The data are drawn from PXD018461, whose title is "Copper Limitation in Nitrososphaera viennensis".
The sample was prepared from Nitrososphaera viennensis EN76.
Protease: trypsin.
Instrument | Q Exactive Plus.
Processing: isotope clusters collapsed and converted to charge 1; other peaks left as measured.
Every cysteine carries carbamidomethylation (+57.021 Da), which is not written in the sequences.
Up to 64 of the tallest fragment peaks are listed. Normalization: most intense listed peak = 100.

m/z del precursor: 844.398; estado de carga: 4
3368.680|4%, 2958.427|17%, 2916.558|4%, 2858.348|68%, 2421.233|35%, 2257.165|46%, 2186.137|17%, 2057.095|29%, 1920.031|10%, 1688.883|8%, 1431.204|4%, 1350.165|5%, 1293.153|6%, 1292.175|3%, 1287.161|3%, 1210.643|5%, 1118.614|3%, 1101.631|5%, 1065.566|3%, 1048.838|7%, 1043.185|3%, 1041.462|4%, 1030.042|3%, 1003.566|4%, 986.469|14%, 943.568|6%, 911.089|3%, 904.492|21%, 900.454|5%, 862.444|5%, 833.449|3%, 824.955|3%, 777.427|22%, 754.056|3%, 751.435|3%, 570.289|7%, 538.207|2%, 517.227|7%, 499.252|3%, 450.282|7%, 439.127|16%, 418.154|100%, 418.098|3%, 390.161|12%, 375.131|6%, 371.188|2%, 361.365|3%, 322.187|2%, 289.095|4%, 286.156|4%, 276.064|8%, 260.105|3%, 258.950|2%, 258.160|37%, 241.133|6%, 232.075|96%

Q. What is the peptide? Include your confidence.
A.
1) CAWVCDYYAEHAEAFLRDQIVPTEFRK: 99%

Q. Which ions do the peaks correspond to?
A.
b2 232.075
int WV-28 258.160
int VC 260.105
int CD 276.064
int WV 286.156
int VCD 375.131
a3 390.161
b3 418.154
int CDY 439.127
y3 450.282
b4 517.227
y12(2+) 751.435
y6 777.427
y13(2+) 824.955
y24(3+) 986.469
y20(2+) 1210.643
y21(2+) 1292.175
y16 1920.031
y17 2057.095
y18 2186.137
y19 2257.165
y23 2858.348

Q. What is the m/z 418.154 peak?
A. The signal at m/z 418.154 corresponds to b3, namely the first 3 residues (CAW), charge 1+.

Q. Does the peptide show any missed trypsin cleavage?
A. Missed cleavage count: 2; located after R17 and R26.

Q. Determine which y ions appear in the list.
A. y3, y6, y12, y13, y16, y17, y18, y19, y20, y21, y23 and y24.

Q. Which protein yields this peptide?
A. Succinate-semialdehyde dehydrogenase (gabD, A0A060HQR8), residues 89 to 115.